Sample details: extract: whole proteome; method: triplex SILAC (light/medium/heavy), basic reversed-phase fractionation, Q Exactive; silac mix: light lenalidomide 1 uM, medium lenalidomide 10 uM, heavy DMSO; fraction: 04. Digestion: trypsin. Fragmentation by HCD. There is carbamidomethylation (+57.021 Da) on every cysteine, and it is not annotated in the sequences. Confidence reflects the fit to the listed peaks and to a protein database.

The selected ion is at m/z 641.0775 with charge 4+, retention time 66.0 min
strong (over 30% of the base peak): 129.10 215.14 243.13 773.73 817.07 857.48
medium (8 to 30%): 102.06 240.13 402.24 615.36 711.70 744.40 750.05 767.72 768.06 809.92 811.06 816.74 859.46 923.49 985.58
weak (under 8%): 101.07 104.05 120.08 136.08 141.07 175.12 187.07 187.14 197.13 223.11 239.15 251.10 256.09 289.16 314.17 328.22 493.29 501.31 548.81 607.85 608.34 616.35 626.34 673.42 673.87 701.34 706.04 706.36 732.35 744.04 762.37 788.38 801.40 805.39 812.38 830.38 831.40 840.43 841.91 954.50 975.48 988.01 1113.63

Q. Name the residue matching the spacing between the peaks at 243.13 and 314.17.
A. Spacing 71.04 -> alanine (A), residue mass 71.04.

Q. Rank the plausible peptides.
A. LEADGTEKVEGSMTQKLENVLNR
Certainty: 0.99

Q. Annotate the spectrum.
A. 175.12: y1, 289.16: y2, 402.24: y3, 501.31: y4, 615.36: y5, 744.40: y6, 857.48: y7, 985.58: y8, 493.29: y8++, 1113.63: y9, 607.85: y10++, 809.92: y14++, 859.46: y15++, 923.49: y16++, 988.01: y17++, 711.70: y19+++, 750.05: y20+++, 773.73: y21+++, 816.74: y22+++, 243.13: b2, 314.17: b3, 548.81: y9-NH3++, 801.40: y14-NH3++, 215.14: a2, 187.07: int(AD), 101.07: immonium Q, 102.06: immonium E, 104.05: immonium M, 817.07: y22+++ M+1

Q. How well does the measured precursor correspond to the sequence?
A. The deviation from the calculated m/z of 641.0773 is +0.2 ppm.

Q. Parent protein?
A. Exocyst complex component 2 (EXOC2, Q96KP1), residues 226 to 248.

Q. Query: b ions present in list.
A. b2 and b3.

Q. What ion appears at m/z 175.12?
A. At m/z 175.12: y1, corresponding to the last residue (R), charge 1+.